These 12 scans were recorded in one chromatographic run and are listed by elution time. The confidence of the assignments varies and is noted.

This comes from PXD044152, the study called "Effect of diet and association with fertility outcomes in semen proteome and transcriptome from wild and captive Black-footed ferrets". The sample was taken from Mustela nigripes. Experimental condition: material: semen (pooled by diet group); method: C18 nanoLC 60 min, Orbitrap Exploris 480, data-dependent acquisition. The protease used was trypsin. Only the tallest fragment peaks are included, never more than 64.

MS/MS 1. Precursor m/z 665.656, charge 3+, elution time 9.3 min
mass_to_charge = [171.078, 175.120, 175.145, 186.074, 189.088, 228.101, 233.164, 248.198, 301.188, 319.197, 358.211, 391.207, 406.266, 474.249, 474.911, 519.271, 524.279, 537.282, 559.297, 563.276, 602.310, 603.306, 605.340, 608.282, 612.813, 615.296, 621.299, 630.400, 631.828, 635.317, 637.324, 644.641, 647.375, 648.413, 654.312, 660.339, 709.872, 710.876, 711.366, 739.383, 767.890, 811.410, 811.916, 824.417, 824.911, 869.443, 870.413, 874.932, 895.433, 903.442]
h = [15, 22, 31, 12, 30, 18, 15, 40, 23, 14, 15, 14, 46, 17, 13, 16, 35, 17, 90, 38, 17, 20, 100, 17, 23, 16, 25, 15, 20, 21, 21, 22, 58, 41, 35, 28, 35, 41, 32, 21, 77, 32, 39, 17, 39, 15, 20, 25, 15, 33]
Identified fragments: y3 +PGK (301.188); y4 +G (358.211); y6 +PC[+57.0215] (615.296); y9 +PGT (870.413); y12^2+ +HVR (631.828); y13^2+ +G (660.339); y14^2+ +V (709.872); y17^2+ +TND (874.932); y18^2+ +G (903.442); b2 +ST (189.088); b2-18 (171.078); b3-18 (228.101)
Top candidate: STGTNDVGHVRPGTPC[+57.0215]GPGK isolated at M+1
Confidence: 99%
Modifications: carbamidomethylation on C16
Bonds covered: 9 of 19

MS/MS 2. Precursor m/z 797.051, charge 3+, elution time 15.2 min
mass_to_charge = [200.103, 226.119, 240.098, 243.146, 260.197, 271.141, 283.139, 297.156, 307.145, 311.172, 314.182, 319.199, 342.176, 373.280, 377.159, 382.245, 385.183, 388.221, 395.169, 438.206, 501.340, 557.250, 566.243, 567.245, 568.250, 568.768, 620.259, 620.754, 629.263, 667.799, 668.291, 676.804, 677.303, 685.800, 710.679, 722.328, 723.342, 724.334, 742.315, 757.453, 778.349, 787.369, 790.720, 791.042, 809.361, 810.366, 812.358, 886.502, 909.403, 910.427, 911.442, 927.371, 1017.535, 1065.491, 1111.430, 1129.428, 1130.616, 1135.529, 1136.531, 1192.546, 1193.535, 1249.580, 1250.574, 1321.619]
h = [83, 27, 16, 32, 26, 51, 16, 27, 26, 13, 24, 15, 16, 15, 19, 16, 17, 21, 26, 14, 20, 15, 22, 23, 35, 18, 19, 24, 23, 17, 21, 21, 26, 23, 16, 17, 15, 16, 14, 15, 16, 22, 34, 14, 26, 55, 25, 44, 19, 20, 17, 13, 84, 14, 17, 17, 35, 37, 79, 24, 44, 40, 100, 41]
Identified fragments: y2 +LK (260.197); y3 +L (373.280); y5 +GA (501.340); y7 +QQ (757.453); y8 +E (886.502); y9 +M (1017.535); y10 +L (1130.616); y18^3+ (710.679); b3 +EQH (395.169); b7 (927.371); b9 +SD (1129.428); b10^2+ +K (629.263); b11^2+ +L (685.800); b2-18 (240.098); b3-18 (377.159); b9-18 (1111.430); b10-18^2+ (620.259); b10-17^2+ (620.754); b11-18^2+ (676.804); b11-17^2+ (677.303); b12-18^2+ (742.315); p-17^3+ (790.720); int. QQGA (385.183)
Top candidate: EQHC[+57.0215]KEDSDKLMEQQGALLK isolated at M+2
Confidence: 99%
Modifications: carbamidomethylation on C4
Bonds covered: 11 of 19

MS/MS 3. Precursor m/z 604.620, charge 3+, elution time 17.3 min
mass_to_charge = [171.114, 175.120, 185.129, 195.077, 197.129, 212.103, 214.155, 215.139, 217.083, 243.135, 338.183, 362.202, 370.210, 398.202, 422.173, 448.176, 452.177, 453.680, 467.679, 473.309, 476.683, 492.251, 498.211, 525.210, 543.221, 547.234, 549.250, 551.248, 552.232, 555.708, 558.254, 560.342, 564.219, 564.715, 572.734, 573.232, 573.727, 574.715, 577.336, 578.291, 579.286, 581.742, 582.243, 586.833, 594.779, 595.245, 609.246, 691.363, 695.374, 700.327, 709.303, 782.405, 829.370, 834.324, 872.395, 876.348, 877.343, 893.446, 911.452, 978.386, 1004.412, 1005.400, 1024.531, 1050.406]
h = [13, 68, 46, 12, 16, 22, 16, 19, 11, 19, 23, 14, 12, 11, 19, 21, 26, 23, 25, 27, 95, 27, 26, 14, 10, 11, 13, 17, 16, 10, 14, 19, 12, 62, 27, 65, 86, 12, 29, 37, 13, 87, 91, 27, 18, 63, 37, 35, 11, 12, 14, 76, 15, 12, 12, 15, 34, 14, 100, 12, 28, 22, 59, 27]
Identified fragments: y3 +SQK (362.202); y6 +LSE (691.363); y8 +GY (911.452); b7 (700.327); b8 +E (829.370); y8-18 (893.446)
Top candidate: TGIEQGNEAGYLSESQK isolated at M+1
Confidence: 75%

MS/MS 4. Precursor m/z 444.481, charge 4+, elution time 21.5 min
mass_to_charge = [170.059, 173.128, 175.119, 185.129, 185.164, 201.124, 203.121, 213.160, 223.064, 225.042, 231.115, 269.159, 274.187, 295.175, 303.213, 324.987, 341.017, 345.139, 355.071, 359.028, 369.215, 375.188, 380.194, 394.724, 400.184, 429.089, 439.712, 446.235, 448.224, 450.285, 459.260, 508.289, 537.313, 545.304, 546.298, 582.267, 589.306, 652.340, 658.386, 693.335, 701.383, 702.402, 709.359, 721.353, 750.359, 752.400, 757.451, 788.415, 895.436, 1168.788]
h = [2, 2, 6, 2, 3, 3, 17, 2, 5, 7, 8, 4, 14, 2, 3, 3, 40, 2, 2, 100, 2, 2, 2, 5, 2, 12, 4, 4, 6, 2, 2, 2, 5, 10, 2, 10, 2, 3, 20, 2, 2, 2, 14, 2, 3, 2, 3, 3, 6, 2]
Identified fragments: y1 +R (175.119); y2 +K (303.213); y3 +F (450.285); y4 +S (537.313); y4^2+ (269.159); y5 +D (652.340); y6 +G (709.359); y7 +W (895.436); y7^2+ (448.224); y7-17^2+ (439.712); b6-17 (582.267); b8-17 (750.359); b8-18^2+ (375.188)
Top candidate: QMKPGGPALWGDSFKR
Confidence: 90%
Modifications: none
Bonds covered: 7 of 15

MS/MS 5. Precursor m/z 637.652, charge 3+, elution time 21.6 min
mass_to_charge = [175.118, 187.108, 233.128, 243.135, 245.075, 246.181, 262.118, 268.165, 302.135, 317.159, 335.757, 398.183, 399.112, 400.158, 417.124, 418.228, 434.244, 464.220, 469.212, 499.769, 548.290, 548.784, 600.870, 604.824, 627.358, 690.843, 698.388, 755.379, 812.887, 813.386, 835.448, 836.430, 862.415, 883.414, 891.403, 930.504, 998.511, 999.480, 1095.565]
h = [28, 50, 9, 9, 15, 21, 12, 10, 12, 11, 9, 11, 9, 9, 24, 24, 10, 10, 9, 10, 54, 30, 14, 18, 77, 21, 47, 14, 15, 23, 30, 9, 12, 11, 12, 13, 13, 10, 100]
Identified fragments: y1 +R (175.118); y5 (627.358); y6 +A (698.388); y7 +H (835.448); y7^2+ (418.228); y8 +Y (998.511); y8^2+ (499.769); y9 +P (1095.565); y9^2+ (548.290); y10^2+ +I (604.824); y12^2+ +GD (690.843); y13^2+ +E (755.379); y14^2+ +D (812.887); y15^2+ +V (862.415); b2 +VS (187.108); b3-18 (268.165); int. DE (245.075); int. SVD (302.135); int. PYH (398.183); int. DEGD (417.124); y14^2+ 13C (813.386)
Top candidate: VSVDEGDIPYHAPQQVR isolated at M+1
Confidence: 99%
Modifications: none
Bonds covered: 11 of 16

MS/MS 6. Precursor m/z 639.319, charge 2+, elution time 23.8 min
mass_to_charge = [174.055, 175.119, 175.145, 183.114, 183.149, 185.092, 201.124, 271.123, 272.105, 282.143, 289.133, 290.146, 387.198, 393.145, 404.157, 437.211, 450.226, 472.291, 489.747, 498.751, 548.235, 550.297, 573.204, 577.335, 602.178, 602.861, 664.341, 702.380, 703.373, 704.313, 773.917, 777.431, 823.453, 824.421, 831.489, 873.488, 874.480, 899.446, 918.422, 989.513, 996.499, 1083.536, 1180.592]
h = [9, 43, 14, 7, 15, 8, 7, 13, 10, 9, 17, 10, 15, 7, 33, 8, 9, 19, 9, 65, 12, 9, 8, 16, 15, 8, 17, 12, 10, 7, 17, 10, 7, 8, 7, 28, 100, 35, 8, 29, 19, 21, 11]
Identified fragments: y1 +R (175.119); y2 +N[+0.9840] (290.146); y3 +F (437.211); y4 +I (550.297); y5 +N (664.341); y6 +I (777.431); y7 +P (874.480); y8 +D (989.513); b2 +C[+57.0215]K (289.133); b3 +D (404.157); b2-18 (271.123); b2-17 (272.105)
Top candidate: C[+57.0215]KDPINIFN[+0.9840]R
Confidence: 99%
Modifications: carbamidomethylation on C1 and deamidation on N9
Bonds covered: 8 of 9

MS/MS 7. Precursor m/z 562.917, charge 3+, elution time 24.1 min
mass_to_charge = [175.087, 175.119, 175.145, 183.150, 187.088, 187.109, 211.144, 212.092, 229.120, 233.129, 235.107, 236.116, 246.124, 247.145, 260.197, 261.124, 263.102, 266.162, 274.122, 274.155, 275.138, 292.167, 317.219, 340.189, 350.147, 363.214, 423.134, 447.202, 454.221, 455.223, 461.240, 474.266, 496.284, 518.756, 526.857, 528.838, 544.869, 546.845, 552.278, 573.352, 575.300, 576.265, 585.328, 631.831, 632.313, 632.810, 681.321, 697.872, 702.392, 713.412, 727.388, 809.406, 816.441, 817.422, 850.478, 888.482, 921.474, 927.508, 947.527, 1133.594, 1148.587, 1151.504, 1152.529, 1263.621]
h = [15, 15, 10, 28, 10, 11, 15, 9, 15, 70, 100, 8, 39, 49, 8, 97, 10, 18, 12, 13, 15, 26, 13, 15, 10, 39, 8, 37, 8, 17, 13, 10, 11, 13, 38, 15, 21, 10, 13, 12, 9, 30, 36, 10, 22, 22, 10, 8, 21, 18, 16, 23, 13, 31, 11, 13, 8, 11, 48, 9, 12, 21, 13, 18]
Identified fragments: y2 +LK (260.197); y3 +G (317.219); y6 +C[+57.0215]LH (727.388); y8 +GH (921.474); y8^2+ (461.240); y9^2+ +D (518.756); y10^2+ +N[+0.9840] (576.265); y11^2+ +L (632.810); b2 +DF (263.102); b3 +C[+57.0215] (423.134); a2 (235.107)
Top candidate: DFC[+57.0215]LN[+0.9840]DGHC[+57.0215]LHGLK
Confidence: 95%
Modifications: carbamidomethylation on C3, deamidation on N5 and carbamidomethylation on C9
Bonds covered: 8 of 13

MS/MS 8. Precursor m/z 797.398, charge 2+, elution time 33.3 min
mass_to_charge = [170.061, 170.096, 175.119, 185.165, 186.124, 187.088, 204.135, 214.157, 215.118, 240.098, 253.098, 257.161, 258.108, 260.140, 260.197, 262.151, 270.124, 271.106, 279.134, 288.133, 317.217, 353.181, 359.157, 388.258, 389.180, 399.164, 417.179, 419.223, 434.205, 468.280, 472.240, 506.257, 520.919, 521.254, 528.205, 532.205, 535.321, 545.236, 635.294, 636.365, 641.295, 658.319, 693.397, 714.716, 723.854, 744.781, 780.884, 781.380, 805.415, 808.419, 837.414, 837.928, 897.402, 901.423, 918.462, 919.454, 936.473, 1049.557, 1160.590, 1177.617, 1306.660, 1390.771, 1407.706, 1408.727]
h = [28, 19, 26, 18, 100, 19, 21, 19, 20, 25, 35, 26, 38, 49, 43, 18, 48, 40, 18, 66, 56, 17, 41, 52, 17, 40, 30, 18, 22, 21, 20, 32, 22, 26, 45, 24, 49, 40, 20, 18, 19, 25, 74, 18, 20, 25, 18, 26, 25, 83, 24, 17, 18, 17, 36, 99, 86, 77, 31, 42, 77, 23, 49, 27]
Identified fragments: y2 +KI (260.197); y3 +G (317.217); y4 +A (388.258); y5 +F (535.321); y6 +T (636.365); y7 +G (693.397); y8 +N[+0.9840] (808.419); y9 +Q (936.473); y10 +I (1049.557); y11 +Q (1177.617); y12 +E (1306.660); y13 +T (1407.706); b2 +WT (288.133); b3 +E (417.179); b4 +Q (545.236); b5 +I (658.319); y9-18 (918.462); y9-17 (919.454); y11-17 (1160.590); b2-18 (270.124); b3-18 (399.164); b4-17 (528.205); b5-17 (641.295); a2 (260.140); a3 (389.180); int. GK (186.124); int. EQ-18 (240.098); int. AGK (257.161); int. EQ (258.108); int. TEQ (359.157); int. TEQI (472.240)
Top candidate: WTEQIQN[+0.9840]GTFAGKI
Confidence: 99%
Modifications: deamidation on N7
Bonds covered: 12 of 13

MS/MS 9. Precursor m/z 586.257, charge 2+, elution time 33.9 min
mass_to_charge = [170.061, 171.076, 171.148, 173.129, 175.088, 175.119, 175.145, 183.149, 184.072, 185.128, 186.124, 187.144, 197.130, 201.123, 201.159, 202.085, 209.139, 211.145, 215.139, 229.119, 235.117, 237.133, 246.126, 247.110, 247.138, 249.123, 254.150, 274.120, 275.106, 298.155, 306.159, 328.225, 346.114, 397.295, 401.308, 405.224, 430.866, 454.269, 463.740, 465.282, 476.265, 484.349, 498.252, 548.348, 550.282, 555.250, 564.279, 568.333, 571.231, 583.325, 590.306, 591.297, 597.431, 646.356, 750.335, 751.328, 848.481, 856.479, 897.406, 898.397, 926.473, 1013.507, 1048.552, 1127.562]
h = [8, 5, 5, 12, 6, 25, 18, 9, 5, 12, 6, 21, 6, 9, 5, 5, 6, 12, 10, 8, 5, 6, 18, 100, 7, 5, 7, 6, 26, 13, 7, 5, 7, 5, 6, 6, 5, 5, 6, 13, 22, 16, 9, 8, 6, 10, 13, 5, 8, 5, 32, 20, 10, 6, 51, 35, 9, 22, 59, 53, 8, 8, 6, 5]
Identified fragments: y1 +R (175.119); y2 +M (306.159); y3 +V (405.224); y4 +A (476.265); y5 +N[+0.9840] (591.297); y6 +C[+57.0215] (751.328); y7 +F (898.397); b2 +C[+57.0215]L (274.120); a2 (246.126)
Top candidate: C[+57.0215]LFC[+57.0215]N[+0.9840]AVMR
Confidence: 40%
Close rivals: C[+57.0215]LFC[+57.0215]NAVMR isolated at M+1, probability 5%
The 1 Da shift has two readings: isotope or deamidation.

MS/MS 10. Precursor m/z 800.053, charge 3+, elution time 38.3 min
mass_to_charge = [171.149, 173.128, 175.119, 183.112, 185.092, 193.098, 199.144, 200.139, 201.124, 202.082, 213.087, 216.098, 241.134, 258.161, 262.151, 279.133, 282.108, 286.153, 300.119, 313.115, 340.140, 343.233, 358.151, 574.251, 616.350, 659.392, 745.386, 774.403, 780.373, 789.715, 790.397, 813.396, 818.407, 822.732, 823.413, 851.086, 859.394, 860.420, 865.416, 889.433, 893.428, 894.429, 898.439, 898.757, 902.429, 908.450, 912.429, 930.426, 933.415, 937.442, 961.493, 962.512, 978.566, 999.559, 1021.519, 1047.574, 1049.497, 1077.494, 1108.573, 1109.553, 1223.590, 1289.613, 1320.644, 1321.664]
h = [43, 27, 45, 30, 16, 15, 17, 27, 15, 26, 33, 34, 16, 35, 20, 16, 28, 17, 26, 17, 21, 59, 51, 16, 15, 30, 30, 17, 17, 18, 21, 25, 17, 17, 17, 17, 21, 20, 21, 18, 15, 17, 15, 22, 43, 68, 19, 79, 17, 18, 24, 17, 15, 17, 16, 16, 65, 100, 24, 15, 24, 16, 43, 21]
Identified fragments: y3 +PVK (343.233); y5 +C[+57.0215]L (616.350); y6 +E (745.386); y7 +Y (908.450); y8 +L (1021.519); y9 +S (1108.573); y10 +D (1223.590); y11 +P (1320.644); y14^2+ +SAF (813.396); b6 (574.251); b9 +PTS (859.394); b10 +A (930.426); b11 +F (1077.494); b4-18 (313.115); b10-18 (912.429); a10 (902.429); a11 (1049.497); int. PDS-18 (282.108); int. PDS (300.119)
Top candidate: SGDASRPTSAFPDSLYEC[+57.0215]LPVK isolated at M+1
Confidence: 99%
Modifications: carbamidomethylation on C18
Bonds covered: 12 of 21

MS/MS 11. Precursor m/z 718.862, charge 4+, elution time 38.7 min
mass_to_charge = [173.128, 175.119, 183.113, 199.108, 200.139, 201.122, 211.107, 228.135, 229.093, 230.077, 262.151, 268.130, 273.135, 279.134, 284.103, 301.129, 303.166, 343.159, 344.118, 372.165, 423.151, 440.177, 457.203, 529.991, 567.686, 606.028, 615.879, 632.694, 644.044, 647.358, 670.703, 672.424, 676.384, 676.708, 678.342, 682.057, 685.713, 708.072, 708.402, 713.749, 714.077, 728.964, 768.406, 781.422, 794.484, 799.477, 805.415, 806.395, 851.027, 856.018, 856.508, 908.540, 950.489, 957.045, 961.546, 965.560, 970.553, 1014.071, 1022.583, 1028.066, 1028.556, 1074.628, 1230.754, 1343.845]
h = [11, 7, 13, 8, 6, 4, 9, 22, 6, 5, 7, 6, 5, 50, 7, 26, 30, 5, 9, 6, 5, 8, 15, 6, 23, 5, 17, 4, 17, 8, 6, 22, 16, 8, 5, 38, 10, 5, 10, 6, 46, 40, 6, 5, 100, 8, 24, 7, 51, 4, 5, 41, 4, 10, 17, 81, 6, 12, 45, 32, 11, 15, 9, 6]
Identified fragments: no ion series assigned
Top candidate: no peptide assigned

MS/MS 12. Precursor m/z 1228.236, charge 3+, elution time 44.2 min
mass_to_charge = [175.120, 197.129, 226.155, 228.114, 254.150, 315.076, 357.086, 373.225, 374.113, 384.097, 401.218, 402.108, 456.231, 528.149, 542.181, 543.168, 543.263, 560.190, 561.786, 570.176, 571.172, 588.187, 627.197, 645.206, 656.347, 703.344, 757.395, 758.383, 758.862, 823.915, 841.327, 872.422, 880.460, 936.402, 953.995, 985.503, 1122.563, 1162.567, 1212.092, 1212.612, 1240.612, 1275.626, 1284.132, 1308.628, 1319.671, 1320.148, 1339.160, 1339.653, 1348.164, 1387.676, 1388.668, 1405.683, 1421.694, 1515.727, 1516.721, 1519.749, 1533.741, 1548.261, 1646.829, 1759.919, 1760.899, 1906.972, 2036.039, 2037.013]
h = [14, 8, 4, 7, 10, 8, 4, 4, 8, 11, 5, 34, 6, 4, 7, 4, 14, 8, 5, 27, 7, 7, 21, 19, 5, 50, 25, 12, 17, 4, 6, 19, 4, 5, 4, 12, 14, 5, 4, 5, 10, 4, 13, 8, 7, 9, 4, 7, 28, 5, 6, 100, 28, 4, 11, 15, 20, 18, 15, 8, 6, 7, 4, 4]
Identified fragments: y1 +R (175.120); y4 +GSH (456.231); y5 +S (543.263); y6 +I (656.347); y7 +T (757.395); y8 +D (872.422); y9 +I (985.503); y10 +H (1122.563); y10^2+ (561.786); y12 +GE (1308.628); y13 +P (1405.683); y13^2+ (703.344); y14 +Q (1533.741); y15 +L (1646.829); y15^2+ (823.915); y16 +L (1759.919); y16^2+ (880.460); y17 +F (1906.972); y17^2+ (953.995); y22^2+ (1212.092); y23^2+ +G (1240.612); y24^2+ +S (1284.132); y26^2+ +GA (1348.164); y27^2+ +F (1421.694); y29^2+ +PV (1519.749); y30^2+ +G (1548.261); b3 +C[+39.9949]GN (315.076); b4 +S (402.108); b5 +W (588.187); b6 +G (645.206); b8 +PV (841.327); y13-18 (1387.676); y14-18 (1515.727); y14-17 (1516.721); y14-17^2+ (758.862); y26-18^2+ (1339.160); y26-17^2+ (1339.653); b4-18 (384.097); b5-18 (570.176); b6-18 (627.197); a4 (374.113); a5 (560.190); int. PV (197.129); int. GPV (254.150); int. GPVF (401.218); y13-18 13C (1388.668)
Top candidate: C[+39.9949]GNSWGPVFGASGGTTQEFLLQPGEHIDTISGSHR
Confidence: 70%